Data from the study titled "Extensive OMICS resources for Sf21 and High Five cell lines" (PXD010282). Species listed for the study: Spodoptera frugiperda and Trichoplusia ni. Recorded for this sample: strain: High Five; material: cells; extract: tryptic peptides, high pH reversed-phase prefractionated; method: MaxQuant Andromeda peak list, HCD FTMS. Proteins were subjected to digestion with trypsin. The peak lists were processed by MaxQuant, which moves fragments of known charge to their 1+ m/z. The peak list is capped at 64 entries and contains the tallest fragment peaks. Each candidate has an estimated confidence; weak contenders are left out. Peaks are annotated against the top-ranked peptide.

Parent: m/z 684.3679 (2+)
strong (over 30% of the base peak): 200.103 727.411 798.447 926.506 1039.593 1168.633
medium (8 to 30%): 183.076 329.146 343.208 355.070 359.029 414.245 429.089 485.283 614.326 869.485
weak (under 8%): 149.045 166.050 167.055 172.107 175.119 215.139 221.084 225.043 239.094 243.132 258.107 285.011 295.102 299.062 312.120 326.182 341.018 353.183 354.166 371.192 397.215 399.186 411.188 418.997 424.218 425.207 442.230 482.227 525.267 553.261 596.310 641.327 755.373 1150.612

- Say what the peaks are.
  175.119 (y1 +R); 343.208 (y3 +PA); 414.245 (y4 +A); 485.283 (y5 +A); 614.326 (y6 +E); 727.411 (y7 +L); 798.447 (y8 +A); 869.485 (y9 +A); 926.506 (y10 +G); 1039.593 (y11 +L); 1168.633 (y12 +E); 200.103 (b2 +AQ); 329.146 (b3 +E); 442.230 (b4 +L); 641.327 (b7 +GAA); 326.182 (y3-NH3); 397.215 (y4-NH3); 596.310 (y6-H2O); 1150.612 (y12-H2O); 183.076 (b2-NH3); 312.120 (b3-NH3); 424.218 (b4-H2O); 425.207 (b4-NH3); 482.227 (b5-NH3); 553.261 (b6-NH3); 172.107 (a2); 215.139 (internal EL-CO); 243.132 (internal EL); 258.107 (internal QE); 353.183 (internal QEL-H2O); 371.192 (internal QEL)

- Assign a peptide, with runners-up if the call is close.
  AQELGAALEAAPAR
Match confidence: 0.99

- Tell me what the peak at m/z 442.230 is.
  The peak at m/z 442.230 is assigned to b4, which represents the first 4 residues (AQEL), charge 1+.

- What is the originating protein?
  WD repeat domain phosphoinositide-interacting protein 2 isoform X1 (LOC113494873, A0A7E5VLH1, Trichoplusia ni), residues 409 to 422.

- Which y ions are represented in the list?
  y1, y3, y4, y5, y6, y7, y8, y9, y10, y11 and y12.

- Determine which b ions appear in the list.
  b2, b3, b4 and b7.